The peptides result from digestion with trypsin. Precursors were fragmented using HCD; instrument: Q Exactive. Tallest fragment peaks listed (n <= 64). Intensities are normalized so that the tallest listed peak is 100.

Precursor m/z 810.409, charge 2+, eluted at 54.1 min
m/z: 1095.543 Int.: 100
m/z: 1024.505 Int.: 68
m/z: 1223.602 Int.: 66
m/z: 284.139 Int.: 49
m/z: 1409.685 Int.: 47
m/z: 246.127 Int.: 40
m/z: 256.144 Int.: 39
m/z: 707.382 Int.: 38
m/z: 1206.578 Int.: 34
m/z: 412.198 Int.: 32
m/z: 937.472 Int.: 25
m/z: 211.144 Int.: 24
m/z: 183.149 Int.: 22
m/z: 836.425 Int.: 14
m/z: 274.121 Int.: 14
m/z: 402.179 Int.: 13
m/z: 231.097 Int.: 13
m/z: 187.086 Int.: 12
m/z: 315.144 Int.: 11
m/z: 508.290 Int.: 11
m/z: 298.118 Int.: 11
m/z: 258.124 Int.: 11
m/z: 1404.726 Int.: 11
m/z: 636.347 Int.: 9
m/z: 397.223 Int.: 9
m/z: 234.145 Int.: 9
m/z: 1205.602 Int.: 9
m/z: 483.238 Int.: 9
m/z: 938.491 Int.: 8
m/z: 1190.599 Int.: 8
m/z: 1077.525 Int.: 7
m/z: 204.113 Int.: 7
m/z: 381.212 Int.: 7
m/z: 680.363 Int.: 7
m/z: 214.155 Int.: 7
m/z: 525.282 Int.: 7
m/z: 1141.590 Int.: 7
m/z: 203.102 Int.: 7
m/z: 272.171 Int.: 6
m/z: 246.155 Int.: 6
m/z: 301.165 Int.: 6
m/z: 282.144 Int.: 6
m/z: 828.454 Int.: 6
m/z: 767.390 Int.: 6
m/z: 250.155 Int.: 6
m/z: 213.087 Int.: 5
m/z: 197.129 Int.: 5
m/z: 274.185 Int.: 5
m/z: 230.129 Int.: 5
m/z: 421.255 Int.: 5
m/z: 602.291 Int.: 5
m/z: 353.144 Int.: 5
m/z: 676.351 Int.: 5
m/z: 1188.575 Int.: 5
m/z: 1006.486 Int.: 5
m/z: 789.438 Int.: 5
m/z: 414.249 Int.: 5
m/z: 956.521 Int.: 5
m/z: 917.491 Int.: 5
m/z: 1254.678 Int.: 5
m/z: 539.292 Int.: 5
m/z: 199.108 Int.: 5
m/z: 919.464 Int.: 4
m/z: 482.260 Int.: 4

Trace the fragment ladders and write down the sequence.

The precursor at m/z 810.409, charge 2+, has a neutral mass of 1618.803 Da.

The y series is read from the C-terminus and starts from water plus a proton (19.018):
y2 274.185: +255.167 = possibly R + V (order not shown)
y3 421.255: +147.070 = F
y4 508.290: +87.035 = S
y5 636.347: +128.057 = Q
y6 707.382: +71.035 = A
y7 836.425: +129.043 = E
y8 937.472: +101.047 = T
y9 1024.505: +87.033 = S
y10 1095.543: +71.038 = A
y11 1223.602: +128.059 = Q
y12 1409.685: +186.083 = W
Remaining mass between the last y ion and MH+: 210.13 = possibly L/I + P (order not shown)

b series | from N-terminus | start H+ (1.007):
b2 211.144: +210.137 = possibly L/I + P (order not shown)
b3 397.223: +186.079 = W
b4 525.282: +128.059 = Q

What the steps support is <gap 210.137>WQASTEAQSF<gap 255.167>; they leave the rest open.

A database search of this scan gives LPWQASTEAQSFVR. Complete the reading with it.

The gap of 210.137 is LP, calculated 210.137.
The gap of 255.167 is VR, calculated 255.170.
Peptide mass: 1618.810 Da (calculated).

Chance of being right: 90%
Interpreted peaks: 274.185 [y2], 421.255 [y3], 508.290 [y4], 636.347 [y5], 707.382 [y6], 836.425 [y7], 937.472 [y8], 1024.505 [y9], 1095.543 [y10], 1223.602 [y11], 1409.685 [y12], 211.144 [b2], 397.223 [b3], 525.282 [b4], 919.464 [y8-H2O], 1006.486 [y9-H2O], 1077.525 [y10-H2O], 1206.578 [y11-NH3], 183.149 [a2], 203.102 [int(TE-CO)], 213.087 [int(TE-H2O)], 231.097 [int(TE)], 256.144 [int(PW-CO)], 284.139 [int(PW)], 315.144 [int(WQ)], 412.198 [int(PWQ)], 483.238 [int(PWQA)]